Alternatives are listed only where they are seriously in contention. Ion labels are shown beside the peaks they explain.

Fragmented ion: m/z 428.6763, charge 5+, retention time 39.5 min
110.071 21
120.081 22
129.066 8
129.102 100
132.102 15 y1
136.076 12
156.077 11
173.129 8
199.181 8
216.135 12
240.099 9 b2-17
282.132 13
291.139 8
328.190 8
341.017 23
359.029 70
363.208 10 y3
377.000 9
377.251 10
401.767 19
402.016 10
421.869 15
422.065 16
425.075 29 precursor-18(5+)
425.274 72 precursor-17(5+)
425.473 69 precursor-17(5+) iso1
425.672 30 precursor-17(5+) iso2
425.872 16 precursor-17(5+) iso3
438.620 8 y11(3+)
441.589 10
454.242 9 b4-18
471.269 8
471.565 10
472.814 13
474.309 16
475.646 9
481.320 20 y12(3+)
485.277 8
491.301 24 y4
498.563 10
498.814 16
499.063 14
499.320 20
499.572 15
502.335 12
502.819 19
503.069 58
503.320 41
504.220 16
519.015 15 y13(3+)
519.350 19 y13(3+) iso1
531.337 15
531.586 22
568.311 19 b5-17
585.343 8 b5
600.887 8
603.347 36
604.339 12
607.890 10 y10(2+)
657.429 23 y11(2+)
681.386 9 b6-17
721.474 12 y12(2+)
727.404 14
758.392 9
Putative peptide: QQSKILKVIRKNLVKKCL
Estimated confidence: 45%
Runners-up: QQSKILKVIRKNIVKKCL [45%]
The I/L forms fit the peaks equally well.
Observed mass: 2138.345 Da

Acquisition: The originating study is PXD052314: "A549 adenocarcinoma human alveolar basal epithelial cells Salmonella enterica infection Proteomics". Species in the dataset: Escherichia coli and Homo sapiens. A549 cells infected with Salmonella enterica; MAPP proteasome-peptide isolation, proteasome pull-down and whole-cell extract; trypsin digestion for shotgun; label-free LC-MS/MS on Orbitrap Exploris 480. The sample: strain: A549; material: cells. These peptides were analyzed without prior protease digestion. The instrument in this experiment was Orbitrap Exploris 480; ions were fragmented by HCD.